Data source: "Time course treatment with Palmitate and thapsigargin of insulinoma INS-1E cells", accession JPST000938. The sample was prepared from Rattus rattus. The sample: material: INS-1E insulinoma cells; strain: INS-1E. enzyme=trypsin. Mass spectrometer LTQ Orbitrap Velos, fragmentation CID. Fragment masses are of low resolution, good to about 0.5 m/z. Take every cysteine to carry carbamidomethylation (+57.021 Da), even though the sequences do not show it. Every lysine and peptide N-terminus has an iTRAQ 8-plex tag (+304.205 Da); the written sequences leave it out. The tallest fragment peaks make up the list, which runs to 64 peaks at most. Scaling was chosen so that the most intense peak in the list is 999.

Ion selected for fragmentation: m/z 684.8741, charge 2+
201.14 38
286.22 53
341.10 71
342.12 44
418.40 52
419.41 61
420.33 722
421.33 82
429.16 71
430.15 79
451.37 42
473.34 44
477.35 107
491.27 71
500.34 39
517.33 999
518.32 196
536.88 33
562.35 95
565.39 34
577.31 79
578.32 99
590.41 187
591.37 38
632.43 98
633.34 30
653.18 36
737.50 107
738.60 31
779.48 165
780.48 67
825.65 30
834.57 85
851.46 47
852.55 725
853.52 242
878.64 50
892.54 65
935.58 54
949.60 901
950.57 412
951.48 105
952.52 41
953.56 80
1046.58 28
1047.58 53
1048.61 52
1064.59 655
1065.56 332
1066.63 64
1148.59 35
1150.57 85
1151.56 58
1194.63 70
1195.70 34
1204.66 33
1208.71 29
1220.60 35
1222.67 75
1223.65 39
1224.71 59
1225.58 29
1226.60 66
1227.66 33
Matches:
1. DGLFDTIQR | 99%
Elemental formula: C53[13C]7H97N16[15N]O19
Theoretical neutral mass: 1367.7352 Da
Precursor mass error: -1.1 ppm
Backbone bonds with an ion: 8 of 8
Source protein: ubiquitinyl hydrolase 1 (Usp9x, A0A0G2K2C7)
Order taken from the database: none
Explained peaks:
201.14 38 ?
286.22 53 y2-NH3
341.10 71 ?
342.12 44 ?
418.40 52 ?
419.41 61 ?
420.33 722 b1
421.33 82 b1 iso1
429.16 71 ?
430.15 79 ?
451.37 42 ?
473.34 44 ?
477.35 107 b2
491.27 71 ?
500.34 39 y4-NH3
517.33 999 y4
518.32 196 y4 iso1
536.88 33 ?
562.35 95 a3
565.39 34 ?
577.31 79 ?
578.32 99 ?
590.41 187 b3
591.37 38 b3 iso1
632.43 98 y5
633.34 30 y5 iso1
653.18 36 ?
737.50 107 b4
738.60 31 b4 iso1
779.48 165 y6
780.48 67 y6 iso1
825.65 30 ?
834.57 85 b5-H2O
851.46 47 ?
852.55 725 b5
853.52 242 b5 iso1
878.64 50 ?
892.54 65 y7
935.58 54 b6-H2O
949.60 901 y8
950.57 412 y8 iso1
951.48 105 ?
952.52 41 ?
953.56 80 b6
1046.58 28 ?
1047.58 53 ?
1048.61 52 ?
1064.59 655 ?
1065.56 332 ?
1066.63 64 b7
1148.59 35 ?
1150.57 85 ?
1151.56 58 ?
1194.63 70 b8
1195.70 34 b8 iso1
1204.66 33 ?
1208.71 29 ?
1220.60 35 ?
1222.67 75 ?
1223.65 39 ?
1224.71 59 ?
1225.58 29 ?
1226.60 66 ?
1227.66 33 ?